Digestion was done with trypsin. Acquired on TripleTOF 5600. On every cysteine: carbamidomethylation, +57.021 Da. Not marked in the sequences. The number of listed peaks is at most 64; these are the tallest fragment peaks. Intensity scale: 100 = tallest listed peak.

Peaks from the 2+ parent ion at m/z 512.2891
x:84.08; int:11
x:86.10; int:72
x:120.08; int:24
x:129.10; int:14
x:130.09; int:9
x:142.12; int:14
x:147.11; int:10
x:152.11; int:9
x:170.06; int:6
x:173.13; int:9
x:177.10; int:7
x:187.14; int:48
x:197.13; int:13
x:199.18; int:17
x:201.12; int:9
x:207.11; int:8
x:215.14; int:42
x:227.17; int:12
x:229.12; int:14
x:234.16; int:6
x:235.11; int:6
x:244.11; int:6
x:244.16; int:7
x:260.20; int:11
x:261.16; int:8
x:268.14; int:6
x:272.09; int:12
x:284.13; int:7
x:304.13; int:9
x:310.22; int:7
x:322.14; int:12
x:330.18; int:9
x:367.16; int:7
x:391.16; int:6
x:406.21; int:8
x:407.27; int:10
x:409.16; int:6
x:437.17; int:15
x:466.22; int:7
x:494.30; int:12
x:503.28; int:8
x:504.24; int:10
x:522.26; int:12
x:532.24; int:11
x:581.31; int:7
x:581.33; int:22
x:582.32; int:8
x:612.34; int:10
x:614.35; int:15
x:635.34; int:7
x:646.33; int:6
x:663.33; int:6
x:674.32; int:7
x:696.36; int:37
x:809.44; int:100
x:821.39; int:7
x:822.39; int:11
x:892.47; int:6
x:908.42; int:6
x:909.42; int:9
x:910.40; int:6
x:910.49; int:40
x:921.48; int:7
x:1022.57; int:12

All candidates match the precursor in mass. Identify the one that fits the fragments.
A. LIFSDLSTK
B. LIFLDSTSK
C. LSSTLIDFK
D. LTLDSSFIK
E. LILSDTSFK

D, LTLDSSFIK. b and y ion matches: 3 for A, 3 for B, 3 for C, 9 for D and 3 for E.

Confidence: 99%
Labelled peaks:
y1 +K: 147.11
y2 +I: 260.20
y3 +F: 407.27
y4 +S: 494.30
y5 +S: 581.33
y6 +D: 696.36
y7 +L: 809.44
y8 +T: 910.49
b2 +LT: 215.14
y1-H2O: 129.10
y1-NH3: 130.09
y8-H2O: 892.47
b2-H2O: 197.13
b3-H2O: 310.22
a2: 187.14
precursor-H2O(2+): 503.28
SF-CO internal: 207.11
LD internal: 229.12
SF internal: 235.11
SSF internal: 322.14
DSSF internal: 437.17
immonium K-NH3: 84.08
immonium L/I: 86.10
immonium F: 120.08